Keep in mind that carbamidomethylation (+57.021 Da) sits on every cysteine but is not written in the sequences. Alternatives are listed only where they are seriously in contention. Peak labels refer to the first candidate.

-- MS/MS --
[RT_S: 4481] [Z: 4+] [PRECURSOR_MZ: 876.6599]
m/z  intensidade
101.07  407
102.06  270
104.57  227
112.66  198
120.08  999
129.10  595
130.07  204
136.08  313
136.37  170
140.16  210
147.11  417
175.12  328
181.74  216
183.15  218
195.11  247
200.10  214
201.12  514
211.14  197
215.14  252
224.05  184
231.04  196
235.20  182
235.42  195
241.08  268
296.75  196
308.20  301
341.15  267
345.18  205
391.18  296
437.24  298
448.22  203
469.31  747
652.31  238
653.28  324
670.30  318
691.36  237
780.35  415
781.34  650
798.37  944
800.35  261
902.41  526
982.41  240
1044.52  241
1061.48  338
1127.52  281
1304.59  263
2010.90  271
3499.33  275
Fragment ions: no ion series assigned
Proposed peptide: unassigned
Measured neutral mass: 3502.610 Da

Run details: Sample: Homo sapiens. enzyme=trypsin. Recorded with HCD fragmentation (instrument: Q Exactive Plus).